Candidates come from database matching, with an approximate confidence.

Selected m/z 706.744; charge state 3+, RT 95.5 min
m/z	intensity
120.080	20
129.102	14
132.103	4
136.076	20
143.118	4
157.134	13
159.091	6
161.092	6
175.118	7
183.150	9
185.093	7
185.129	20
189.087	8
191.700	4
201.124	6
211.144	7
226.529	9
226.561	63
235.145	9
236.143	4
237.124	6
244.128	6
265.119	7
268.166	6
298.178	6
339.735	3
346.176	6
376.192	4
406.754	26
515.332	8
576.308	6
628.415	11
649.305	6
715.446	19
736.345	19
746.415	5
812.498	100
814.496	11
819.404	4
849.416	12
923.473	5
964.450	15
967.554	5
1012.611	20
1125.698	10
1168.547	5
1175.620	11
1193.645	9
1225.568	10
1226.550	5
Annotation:
175.118	y1+ +R
515.332	y4+ +INL
628.415	y5+ +L
715.446	y6+ +S
812.498	y7+ +P
406.754	y7++
1012.611	y9+ +SI
1125.698	y10+ +I
967.554	y17++
185.129	b2+ +LA
1193.645	b11+
268.166	b3-H2O+
1175.620	b11-H2O+
157.134	a2+
161.092	internal-TS-CO
183.150	internal-IP-CO
185.093	internal-PS
189.087	internal-TS
201.124	internal-SL
211.144	internal-IP
237.124	internal-TY-CO
244.128	internal-DK
265.119	internal-TY
298.178	internal-SIP
136.076	immonium Y
Top candidate: LATYTSLDKISIPSLINLR (0.99)
Mods: none | Chemical formula: C96H164N24O29 | Theoretical neutral mass: 2117.2096 Da | Matched intensity: 58% | Bonds covered: 9 of 18 | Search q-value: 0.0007 | Residues whose order the peaks leave open: L1-A2, T3-K9, I16-L18

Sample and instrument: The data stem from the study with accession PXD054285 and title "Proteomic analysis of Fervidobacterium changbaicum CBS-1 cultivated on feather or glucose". The material is from Fervidobacterium changbaicum. Sample conditions: strain: CBS-1; genome: CP026721. Digestion protease: trypsin. The instrument in this experiment was Orbitrap Exploris 480.